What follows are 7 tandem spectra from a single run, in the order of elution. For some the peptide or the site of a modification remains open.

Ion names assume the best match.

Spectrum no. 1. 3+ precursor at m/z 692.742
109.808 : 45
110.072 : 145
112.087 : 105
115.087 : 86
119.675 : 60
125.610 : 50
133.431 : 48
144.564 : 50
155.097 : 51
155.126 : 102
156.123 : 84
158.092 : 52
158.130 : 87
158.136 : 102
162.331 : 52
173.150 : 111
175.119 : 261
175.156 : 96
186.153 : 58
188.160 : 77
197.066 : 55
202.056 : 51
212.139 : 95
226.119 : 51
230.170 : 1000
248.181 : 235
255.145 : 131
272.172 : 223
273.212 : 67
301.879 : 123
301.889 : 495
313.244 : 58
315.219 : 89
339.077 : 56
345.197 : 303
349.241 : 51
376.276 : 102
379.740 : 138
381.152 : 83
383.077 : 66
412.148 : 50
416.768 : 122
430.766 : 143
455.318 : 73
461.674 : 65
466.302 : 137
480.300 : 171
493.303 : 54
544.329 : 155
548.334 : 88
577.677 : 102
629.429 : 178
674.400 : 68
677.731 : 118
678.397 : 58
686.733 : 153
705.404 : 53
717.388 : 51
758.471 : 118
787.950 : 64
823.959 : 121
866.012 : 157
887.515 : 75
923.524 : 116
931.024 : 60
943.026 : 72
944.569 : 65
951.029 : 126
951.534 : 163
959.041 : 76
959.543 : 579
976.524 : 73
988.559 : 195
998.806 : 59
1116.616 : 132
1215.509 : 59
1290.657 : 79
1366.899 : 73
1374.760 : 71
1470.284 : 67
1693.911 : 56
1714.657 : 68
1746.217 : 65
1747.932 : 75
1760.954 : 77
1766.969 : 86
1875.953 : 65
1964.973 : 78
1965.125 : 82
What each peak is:
* 175.12 = y1+
* 272.17 = y2+
* 629.43 = y3+
* 315.22 = y3++
* 758.47 = y4+
* 379.74 = y4++
* 887.52 = y5+
* 988.56 = y6+
* 1116.62 = y7+
* 866.01 = y11++
* 577.68 = y11+++
* 345.20 = b1+
* 430.77 = b4++
* 480.30 = b5++
* 544.33 = b6++
* 158.09 = y1-NH3+
* 255.15 = y2-NH3+
* 686.73 = prec-NH3+++
* 112.09 = immonium R-NH3
* 230.17 = whole tag
Candidate: (+229.16)-DK(+229.16)GTVQTEEK(+229.16)PR picked at isotope +1
Confidence: 0.99
Share of listed intensity explained: 38% | Species: Mus musculus | Precursor neutral mass: 2075.204 Da (M+1 peak) | Order taken from the database: K2-T4

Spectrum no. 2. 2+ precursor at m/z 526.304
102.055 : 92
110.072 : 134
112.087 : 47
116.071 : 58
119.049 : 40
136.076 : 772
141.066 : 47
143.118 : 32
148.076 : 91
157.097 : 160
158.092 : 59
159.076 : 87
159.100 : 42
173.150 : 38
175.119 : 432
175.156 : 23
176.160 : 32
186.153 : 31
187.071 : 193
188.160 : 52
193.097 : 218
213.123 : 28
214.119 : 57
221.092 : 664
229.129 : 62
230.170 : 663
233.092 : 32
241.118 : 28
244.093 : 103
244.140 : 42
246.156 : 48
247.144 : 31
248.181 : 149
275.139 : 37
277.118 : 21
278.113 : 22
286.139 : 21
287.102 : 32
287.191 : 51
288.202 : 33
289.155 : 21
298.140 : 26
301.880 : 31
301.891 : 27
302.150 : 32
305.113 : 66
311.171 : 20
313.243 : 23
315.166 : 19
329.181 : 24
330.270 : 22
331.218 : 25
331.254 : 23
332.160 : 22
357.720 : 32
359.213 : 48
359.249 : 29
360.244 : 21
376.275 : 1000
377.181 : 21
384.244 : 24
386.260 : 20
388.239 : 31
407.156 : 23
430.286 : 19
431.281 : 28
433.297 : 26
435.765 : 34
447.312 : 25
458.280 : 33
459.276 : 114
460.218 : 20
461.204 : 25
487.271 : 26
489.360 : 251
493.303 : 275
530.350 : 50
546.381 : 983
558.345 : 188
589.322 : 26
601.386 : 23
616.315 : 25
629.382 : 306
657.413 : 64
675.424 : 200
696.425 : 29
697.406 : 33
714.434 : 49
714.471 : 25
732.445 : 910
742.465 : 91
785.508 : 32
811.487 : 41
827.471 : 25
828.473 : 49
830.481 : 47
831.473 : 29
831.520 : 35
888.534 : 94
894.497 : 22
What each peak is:
* 376.28 = y1+
* 489.36 = y2+
* 546.38 = y3+
* 675.42 = y4+
* 732.45 = y5+
* 831.52 = y6+
* 888.53 = y7+
* 221.09 = b2+
* 377.18 = b4+
* 359.25 = y1-NH3+
* 657.41 = y4-H2O+
* 714.43 = y5-H2O+
* 357.72 = y5-H2O++
* 435.77 = y7-H2O++
* 302.15 = b3-H2O+
* 193.10 = a2+
* 157.10 = int(GV)
* 159.08 = int(GE-CO)
* 187.07 = int(GE)
* 214.12 = int(GVG)
* 244.09 = int(GEG)
* 286.14 = int(VGE)
* 102.06 = immonium E
* 136.08 = immonium Y
* 230.17 = whole tag
Candidate: YGVGEGLK(+229.16)
Confidence: 0.99
Share of listed intensity explained: 63% | Species: Mus musculus | Precursor neutral mass: 1050.593 Da | Order taken from the database: none

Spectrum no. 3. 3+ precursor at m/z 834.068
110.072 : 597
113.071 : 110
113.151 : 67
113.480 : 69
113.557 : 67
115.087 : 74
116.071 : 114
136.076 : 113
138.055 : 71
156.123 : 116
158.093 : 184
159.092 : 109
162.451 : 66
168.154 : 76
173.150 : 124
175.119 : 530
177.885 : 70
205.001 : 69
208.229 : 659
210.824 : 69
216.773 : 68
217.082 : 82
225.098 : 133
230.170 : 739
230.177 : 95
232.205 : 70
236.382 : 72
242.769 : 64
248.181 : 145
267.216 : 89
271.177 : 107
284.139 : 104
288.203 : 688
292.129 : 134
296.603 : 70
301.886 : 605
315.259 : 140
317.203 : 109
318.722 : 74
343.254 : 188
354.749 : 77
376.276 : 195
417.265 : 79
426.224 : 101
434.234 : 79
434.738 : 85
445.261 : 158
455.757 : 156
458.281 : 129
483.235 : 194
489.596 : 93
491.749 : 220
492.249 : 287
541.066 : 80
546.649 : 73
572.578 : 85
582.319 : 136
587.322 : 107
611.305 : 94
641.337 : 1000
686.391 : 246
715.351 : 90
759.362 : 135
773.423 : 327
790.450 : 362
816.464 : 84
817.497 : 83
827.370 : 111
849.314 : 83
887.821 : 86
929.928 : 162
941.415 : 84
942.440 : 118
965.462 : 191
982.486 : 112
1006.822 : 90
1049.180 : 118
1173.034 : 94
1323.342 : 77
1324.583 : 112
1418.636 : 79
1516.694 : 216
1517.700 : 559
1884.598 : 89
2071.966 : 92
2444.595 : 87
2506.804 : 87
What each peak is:
* 175.12 = y1+
* 288.20 = y2+
* 641.34 = y5+
* 942.44 = y7+
* 1516.69 = y11+
* 317.20 = b1+
* 445.26 = b2+
* 582.32 = b3+
* 434.23 = b5++
* 982.49 = b6+
* 491.75 = b6++
* 158.09 = y1-NH3+
* 271.18 = y2-NH3+
* 965.46 = b6-NH3+
* 483.24 = b6-NH3++
* 417.27 = a2+
* 110.07 = immonium H
* 136.08 = immonium Y
* 159.09 = immonium W
* 230.17 = whole tag
* 434.74 = b5++ isotope
* 492.25 = b6++ isotope
* 1517.70 = y11+ isotope
Candidate: (+229.16)-SQHERDPWYQWDHSELR picked at isotope +2
Confidence: 0.99
Share of listed intensity explained: 45% | Precursor neutral mass: 2499.182 Da (M+2 peak) | Order taken from the database: E4-R5, P7-Q10, W11-D12, H13-E15

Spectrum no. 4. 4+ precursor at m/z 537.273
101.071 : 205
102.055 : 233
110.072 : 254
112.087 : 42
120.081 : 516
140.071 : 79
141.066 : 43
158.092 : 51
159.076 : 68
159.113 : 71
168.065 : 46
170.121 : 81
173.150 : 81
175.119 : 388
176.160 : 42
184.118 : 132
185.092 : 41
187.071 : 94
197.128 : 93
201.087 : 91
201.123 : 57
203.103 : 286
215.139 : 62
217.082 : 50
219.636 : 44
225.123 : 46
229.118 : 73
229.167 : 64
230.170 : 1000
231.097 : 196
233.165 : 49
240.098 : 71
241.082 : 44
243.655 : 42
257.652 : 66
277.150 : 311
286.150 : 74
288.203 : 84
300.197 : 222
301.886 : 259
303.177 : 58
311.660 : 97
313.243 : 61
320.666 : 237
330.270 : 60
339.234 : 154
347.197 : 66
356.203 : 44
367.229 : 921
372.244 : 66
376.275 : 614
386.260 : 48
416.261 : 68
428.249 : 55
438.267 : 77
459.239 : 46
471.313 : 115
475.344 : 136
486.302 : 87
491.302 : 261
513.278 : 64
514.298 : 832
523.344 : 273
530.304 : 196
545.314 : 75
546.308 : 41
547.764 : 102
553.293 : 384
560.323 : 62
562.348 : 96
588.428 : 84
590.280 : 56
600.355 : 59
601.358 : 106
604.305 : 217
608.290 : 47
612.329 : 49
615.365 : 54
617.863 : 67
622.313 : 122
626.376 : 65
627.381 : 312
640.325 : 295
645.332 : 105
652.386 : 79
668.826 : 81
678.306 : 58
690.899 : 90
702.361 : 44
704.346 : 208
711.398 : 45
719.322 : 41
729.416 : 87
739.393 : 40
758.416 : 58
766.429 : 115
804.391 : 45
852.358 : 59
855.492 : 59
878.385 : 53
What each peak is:
* 175.12 = y1+
* 303.18 = y2+
* 416.26 = y3+
* 530.30 = y4+
* 645.33 = y5+
* 758.42 = y6+
* 547.76 = y9++
* 604.31 = y10++
* 668.83 = y11++
* 704.35 = y12++
* 367.23 = b1+
* 184.12 = b1++
* 438.27 = b2+
* 219.64 = b2++
* 553.29 = b3+
* 277.15 = b3++
* 640.33 = b4+
* 320.67 = b4++
* 739.39 = b5+
* 158.09 = y1-NH3+
* 286.15 = y2-NH3+
* 513.28 = y4-NH3+
* 622.31 = b4-H2O+
* 311.66 = b4-H2O++
* 339.23 = a1+
* 612.33 = a4+
* 711.40 = a5+
* 101.07 = immonium Q
* 102.06 = immonium E
* 110.07 = immonium H
* 112.09 = immonium R-NH3
* 230.17 = whole tag
Candidate: (+229.16)-HADSVAELGEQIDNLQR and a sodium ion in place of a proton (+21.982 Da), position not fixed by the fragments
Confidence: 0.90
Precursor neutral mass: 2145.063 Da

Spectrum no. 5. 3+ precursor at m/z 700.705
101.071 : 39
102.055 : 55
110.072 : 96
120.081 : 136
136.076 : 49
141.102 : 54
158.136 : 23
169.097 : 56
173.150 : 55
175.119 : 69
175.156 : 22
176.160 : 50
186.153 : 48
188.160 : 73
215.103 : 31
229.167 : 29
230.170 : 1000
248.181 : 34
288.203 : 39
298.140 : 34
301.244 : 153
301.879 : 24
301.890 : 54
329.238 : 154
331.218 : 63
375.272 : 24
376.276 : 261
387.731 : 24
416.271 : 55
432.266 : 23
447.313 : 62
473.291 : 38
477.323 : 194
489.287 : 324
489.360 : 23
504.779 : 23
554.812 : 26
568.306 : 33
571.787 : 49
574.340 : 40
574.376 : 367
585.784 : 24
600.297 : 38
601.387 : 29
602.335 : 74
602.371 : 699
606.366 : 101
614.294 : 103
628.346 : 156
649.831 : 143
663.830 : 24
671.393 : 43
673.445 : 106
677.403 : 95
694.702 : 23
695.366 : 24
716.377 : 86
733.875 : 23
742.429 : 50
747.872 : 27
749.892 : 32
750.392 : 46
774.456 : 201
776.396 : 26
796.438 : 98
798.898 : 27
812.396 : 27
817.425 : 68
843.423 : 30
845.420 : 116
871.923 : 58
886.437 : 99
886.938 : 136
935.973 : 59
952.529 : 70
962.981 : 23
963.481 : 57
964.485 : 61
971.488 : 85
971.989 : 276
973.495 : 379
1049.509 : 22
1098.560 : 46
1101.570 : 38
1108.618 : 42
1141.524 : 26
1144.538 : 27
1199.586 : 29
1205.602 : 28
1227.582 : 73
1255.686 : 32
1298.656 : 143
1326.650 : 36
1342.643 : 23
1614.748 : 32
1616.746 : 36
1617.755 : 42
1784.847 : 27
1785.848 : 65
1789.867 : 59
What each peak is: -
Candidate: none found
Precursor neutral mass: 2099.093 Da

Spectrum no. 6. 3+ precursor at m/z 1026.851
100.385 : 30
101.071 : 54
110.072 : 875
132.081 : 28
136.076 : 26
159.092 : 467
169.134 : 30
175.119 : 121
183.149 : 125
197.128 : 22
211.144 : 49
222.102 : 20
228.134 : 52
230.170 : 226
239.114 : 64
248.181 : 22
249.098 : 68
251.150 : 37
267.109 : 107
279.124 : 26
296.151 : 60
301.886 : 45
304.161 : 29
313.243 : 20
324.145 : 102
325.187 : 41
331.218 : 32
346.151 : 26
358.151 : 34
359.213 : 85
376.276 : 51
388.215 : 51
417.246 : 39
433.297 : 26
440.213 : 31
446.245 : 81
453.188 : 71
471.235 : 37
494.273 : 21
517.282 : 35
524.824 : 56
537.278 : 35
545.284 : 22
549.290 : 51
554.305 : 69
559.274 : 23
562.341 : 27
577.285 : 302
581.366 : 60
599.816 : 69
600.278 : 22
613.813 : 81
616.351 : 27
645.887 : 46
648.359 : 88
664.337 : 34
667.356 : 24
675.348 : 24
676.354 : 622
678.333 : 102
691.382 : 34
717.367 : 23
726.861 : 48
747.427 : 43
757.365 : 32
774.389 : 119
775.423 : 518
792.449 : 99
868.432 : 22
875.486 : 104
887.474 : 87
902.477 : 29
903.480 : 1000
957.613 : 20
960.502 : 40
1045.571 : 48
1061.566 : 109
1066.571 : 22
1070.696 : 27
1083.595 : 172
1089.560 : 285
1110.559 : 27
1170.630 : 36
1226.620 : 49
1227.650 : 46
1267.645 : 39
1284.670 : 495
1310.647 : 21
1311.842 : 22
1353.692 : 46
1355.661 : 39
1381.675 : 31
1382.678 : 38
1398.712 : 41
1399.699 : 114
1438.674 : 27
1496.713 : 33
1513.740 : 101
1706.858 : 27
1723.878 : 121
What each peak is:
* 175.12 = y1+
* 304.16 = y2+
* 417.25 = y3+
* 554.31 = y4+
* 717.37 = y5+
* 774.39 = y6+
* 887.47 = y7+
* 1083.60 = y9+
* 1170.63 = y10+
* 1227.65 = y11+
* 1284.67 = y12+
* 1399.70 = y13+
* 1513.74 = y14+
* 1723.88 = y16+
* 359.21 = b1+
* 446.25 = b2+
* 577.29 = b3+
* 676.35 = b4+
* 775.42 = b5+
* 903.48 = b6+
* 1089.56 = b7+
* 1226.62 = b8+
* 613.81 = b8++
* 1355.66 = b9+
* 678.33 = b9++
* 726.86 = b10++
* 537.28 = y4-NH3+
* 1066.57 = y9-NH3+
* 1267.65 = y12-NH3+
* 1381.68 = y13-H2O+
* 1382.68 = y13-NH3+
* 1496.71 = y14-NH3+
* 1706.86 = y16-NH3+
* 559.27 = b3-H2O+
* 331.22 = a1+
* 549.29 = a3+
* 648.36 = a4+
* 747.43 = a5+
* 875.49 = a6+
* 1061.57 = a7+
* 169.13 = int(PV-CO)
* 183.15 = int(PI-CO)
* 197.13 = int(PV)
* 211.14 = int(PI)
* 228.13 = int(VQ)
* 239.11 = int(HE-CO)
* 249.10 = int(HE-H2O)
* 251.15 = int(HL)
* 267.11 = int(HE)
* 296.15 = int(WH-CO)
* 324.15 = int(WH)
* 325.19 = int(PIN)
* 358.15 = int(GYH)
* 440.21 = int(PINN(+0.98))
* 453.19 = int(WHE)
* 471.24 = int(IGYH)
* 667.36 = int(PVIGYH)
* 101.07 = immonium Q
* 110.07 = immonium H
* 136.08 = immonium Y
* 159.09 = immonium W
* 230.17 = whole tag
Candidate: (+229.16)-ESMVVQWHEPINN(+0.98)GGSPVIGYHLER
Confidence: 0.90
Share of listed intensity explained: 86% | Species: Mus musculus | Precursor neutral mass: 3077.531 Da | Order taken from the database: P17-V18

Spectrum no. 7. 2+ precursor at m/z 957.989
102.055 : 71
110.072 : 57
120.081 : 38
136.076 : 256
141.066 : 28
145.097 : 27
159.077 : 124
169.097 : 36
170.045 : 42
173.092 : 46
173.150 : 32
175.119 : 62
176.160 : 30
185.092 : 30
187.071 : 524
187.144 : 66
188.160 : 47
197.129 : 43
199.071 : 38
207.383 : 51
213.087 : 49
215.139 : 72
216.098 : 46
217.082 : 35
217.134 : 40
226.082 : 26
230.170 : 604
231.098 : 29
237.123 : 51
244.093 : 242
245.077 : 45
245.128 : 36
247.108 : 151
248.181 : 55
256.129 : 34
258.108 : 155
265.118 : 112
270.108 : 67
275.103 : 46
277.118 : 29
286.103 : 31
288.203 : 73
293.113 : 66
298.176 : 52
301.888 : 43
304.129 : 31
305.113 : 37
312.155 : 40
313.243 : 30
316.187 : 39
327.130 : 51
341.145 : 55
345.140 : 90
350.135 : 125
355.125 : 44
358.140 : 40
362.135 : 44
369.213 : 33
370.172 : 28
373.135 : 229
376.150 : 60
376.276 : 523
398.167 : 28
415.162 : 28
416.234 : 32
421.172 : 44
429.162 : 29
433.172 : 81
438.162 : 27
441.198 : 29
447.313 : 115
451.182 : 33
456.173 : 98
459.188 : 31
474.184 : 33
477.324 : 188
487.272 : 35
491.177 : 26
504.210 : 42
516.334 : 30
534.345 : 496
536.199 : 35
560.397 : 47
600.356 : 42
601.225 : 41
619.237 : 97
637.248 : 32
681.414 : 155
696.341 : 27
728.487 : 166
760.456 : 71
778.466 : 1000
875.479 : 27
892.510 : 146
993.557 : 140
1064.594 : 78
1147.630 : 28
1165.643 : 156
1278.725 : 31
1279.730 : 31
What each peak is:
* 376.28 = y1+
* 477.32 = y2+
* 534.35 = y3+
* 681.41 = y4+
* 778.47 = y5+
* 892.51 = y6+
* 993.56 = y7+
* 1064.59 = y8+
* 1165.64 = y9+
* 1278.73 = y10+
* 187.07 = b2+
* 244.09 = b3+
* 373.14 = b4+
* 536.20 = b5+
* 637.25 = b6+
* 516.33 = y3-H2O+
* 760.46 = y5-H2O+
* 875.48 = y6-NH3+
* 1147.63 = y9-H2O+
* 226.08 = b3-H2O+
* 355.13 = b4-H2O+
* 619.24 = b6-H2O+
* 159.08 = a2+
* 216.10 = a3+
* 345.14 = a4+
* 145.10 = int(TA-CO)
* 173.09 = int(TA)
* 187.14 = int(TI-CO)
* 197.13 = int(TI-H2O)
* 215.14 = int(TI)
* 217.13 = int(PF-CO)
* 237.12 = int(YT-CO)
* 245.13 = int(PF)
* 247.11 = int(YT-H2O)
* 258.11 = int(AGE)
* 265.12 = int(YT)
* 275.10 = int(EY-H2O)
* 293.11 = int(EY)
* 298.18 = int(TIT-H2O)
* 316.19 = int(TIT)
* 350.14 = int(GEY)
* 421.17 = int(AGEY)
* 451.18 = int(GEYT)
* 102.06 = immonium E
* 120.08 = immonium F
* 136.08 = immonium Y
* 230.17 = whole tag
* 1279.73 = y10+ isotope
Candidate: DAGEYTITATNPFGTK(+229.16)
Confidence: 0.99
Share of listed intensity explained: 74% | Species: Mus musculus | Precursor neutral mass: 1913.963 Da | Order taken from the database: D1-A2

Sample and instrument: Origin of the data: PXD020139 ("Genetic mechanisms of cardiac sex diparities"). organism=Mus musculus. The study examines sex differences in mouse heart proteomes across the genetically diverse Collaborative Cross founder strains, in four core genotypes mice separating hormonal from chromosomal effects, and in embryonic day 9.5 hearts. Adult hearts were quantified with TMT 10-plex sets mixing sexes and strains or genotypes; embryonic hearts were analysed label-free. Sample conditions: material: heart; mixed conditions: sexes and strains or genotypes in one TMT set; fraction: 3. Proteolytic enzyme: trypsin. How were the spectra acquired? On Q Exactive HF, using HCD.